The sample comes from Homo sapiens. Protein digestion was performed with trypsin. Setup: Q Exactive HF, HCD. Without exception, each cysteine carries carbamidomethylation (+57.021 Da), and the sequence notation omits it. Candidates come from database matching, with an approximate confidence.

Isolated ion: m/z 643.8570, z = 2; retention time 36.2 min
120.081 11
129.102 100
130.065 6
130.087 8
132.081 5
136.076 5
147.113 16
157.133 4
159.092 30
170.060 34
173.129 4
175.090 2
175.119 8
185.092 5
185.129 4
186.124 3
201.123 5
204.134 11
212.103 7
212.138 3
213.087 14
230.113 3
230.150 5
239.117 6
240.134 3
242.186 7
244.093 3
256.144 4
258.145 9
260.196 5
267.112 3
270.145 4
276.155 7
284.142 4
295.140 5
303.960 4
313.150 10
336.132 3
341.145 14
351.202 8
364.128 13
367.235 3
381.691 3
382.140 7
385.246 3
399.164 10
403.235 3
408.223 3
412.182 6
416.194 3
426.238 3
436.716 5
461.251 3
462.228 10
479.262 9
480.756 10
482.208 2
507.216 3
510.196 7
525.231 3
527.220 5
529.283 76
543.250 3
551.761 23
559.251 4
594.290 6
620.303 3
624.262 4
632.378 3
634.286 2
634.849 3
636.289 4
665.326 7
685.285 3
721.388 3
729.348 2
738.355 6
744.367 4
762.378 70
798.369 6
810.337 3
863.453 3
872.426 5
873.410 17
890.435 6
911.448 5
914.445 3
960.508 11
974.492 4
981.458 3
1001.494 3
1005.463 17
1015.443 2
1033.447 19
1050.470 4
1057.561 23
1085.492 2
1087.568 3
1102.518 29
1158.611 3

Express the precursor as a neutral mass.
Mass (neutral) 1285.699 Da, computed as (m/z − 1.00728) × 2.

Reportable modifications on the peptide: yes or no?
Modifications to report: none.

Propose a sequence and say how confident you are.
1) KTPPTMEEILK (confidence 99%)

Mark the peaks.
[(147.113, "y1"), (260.196, "y2"), (863.453, "y7"), (960.508, "y8"), (480.756, "y8^2+"), (1057.561, "y9"), (529.283, "y9^2+"), (1158.611, "y10"), (230.150, "b2"), (129.102, "y1-18"), (130.087, "y1-17"), (242.186, "y2-18"), (212.138, "b2-18"), (634.849, "p-18^2+")]

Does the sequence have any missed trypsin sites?
1 in total, after K1.

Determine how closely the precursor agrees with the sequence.
The deviation from the calculated m/z of 643.8549 is +3.3 ppm.

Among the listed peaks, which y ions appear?
y1, y2, y7, y8, y9 and y10.